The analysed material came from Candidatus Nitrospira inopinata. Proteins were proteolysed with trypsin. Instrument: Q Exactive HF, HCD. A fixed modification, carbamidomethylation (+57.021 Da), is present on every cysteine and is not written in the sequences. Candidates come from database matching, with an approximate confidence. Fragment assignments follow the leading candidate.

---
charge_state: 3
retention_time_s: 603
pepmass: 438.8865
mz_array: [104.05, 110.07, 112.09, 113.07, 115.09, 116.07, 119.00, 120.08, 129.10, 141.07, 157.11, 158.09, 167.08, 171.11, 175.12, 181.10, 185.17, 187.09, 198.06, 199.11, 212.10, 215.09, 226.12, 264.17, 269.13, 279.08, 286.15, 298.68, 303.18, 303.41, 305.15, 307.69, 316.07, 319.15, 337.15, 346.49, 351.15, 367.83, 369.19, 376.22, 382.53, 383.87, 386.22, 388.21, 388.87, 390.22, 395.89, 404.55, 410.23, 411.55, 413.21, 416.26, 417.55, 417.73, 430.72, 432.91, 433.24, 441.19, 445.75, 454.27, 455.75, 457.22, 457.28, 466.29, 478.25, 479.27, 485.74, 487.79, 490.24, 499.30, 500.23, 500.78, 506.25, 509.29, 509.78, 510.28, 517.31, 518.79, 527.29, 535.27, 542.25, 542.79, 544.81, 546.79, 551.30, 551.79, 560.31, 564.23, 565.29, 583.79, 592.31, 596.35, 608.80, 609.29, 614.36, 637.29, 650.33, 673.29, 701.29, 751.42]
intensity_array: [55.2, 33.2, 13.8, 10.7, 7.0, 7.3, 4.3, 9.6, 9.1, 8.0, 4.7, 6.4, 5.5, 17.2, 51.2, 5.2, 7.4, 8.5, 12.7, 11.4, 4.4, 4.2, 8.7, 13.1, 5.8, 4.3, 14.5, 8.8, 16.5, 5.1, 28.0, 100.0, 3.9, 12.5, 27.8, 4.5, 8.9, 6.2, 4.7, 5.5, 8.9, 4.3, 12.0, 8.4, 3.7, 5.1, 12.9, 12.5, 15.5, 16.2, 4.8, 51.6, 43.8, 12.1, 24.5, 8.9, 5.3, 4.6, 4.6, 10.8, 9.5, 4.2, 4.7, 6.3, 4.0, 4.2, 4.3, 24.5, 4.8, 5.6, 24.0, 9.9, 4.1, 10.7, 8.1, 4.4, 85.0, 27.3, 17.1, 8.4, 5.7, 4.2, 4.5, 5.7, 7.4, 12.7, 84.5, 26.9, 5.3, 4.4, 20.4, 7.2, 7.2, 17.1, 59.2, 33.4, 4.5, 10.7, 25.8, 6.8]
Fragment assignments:
ion	m/z
imm. M	104.05
imm. H	110.07
imm. R-NH3	112.09
y1-H2O	157.11
y1-NH3	158.09
int. PT-CO	171.11
y1	175.12
int. PT-H2O	181.10
int. PT	199.11
b2-CH4SO	215.09
b2	279.08
y2-NH3	286.15
y5-H2O^2+	298.68
y2	303.18
y5^2+	307.69
b5^2+	351.15
y6^2+	376.22
y3	416.26
parent-CH4SO^3+	417.55
b7-H2O^2+	441.19
y7-NH3^2+	445.75
y7^2+	454.27
y4-H2O	499.30
b4-CH4SO	500.23
y8-H2O^2+	509.78
y8-NH3^2+	510.28
y4	517.31
y8^2+	518.79
y9-CH4SO^2+	560.31
b4	564.23
y9-NH3^2+	583.79
y9^2+	592.31
y5-H2O	596.35
y5	614.36
b5-CH4SO	637.29
a5	673.29
b5	701.29
y6	751.42
Proposed sequence: MM(ox)ERHPTIQR (prob. 85%) / M(ox)MERHPTIQR (prob. 10%)
The site of the modification is ambiguous.
Modified residues: oxidation on M2 | Elemental formula: C53H91N19O16S2 | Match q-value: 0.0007 | From protein: Putative Heavy metal efflux system, outer membrane lipoprotein (NITINOP_2328, A0A0S4KY09) | Species: Candidatus Nitrospira | Measured neutral mass: 1313.638 Da | Order taken from the database: none